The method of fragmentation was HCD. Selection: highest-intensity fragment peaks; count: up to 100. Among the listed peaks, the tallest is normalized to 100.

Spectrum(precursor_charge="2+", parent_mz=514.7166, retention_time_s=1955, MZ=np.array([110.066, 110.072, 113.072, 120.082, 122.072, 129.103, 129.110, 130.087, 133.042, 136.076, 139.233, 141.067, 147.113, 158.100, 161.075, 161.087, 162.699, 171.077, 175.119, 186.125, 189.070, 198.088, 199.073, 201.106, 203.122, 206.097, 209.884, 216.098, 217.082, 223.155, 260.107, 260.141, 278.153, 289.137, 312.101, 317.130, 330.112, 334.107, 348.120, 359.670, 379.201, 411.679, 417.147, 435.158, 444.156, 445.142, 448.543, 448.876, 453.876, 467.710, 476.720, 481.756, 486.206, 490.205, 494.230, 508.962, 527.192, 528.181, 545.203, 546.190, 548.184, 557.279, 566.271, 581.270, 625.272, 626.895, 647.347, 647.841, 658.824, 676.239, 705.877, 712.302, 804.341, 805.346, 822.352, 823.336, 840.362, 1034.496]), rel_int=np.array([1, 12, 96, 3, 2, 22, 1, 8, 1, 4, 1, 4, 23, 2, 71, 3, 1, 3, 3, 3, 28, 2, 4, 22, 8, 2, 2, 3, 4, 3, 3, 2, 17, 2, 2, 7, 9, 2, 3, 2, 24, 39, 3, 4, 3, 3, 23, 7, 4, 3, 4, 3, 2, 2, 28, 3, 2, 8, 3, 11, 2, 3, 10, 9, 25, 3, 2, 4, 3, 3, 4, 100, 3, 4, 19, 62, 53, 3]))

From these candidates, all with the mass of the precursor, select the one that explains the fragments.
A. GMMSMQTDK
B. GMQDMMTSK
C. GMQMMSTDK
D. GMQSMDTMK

Answer: D
Matched b and y ions stand at 4 for A, 6 for B, 7 for C and 10 for D.

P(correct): 0.99
Peak identities:
ion	m/z
y1-H2O	129.103
y1-NH3	130.087
y1	147.113
a2	161.075
b2	189.070
internal QS-H2O	198.088
internal DT-H2O	199.073
internal QS	216.098
internal DT	217.082
internal MQ	260.107
y2	278.153
a3	289.137
b3	317.130
internal SMD	334.107
y3	379.201
y7-H2O²⁺	411.679
internal SMDT	435.158
y8²⁺	486.206
y4	494.230
y5	625.272
y6	712.302
y7-H2O	822.352
y7-NH3	823.336
y7	840.362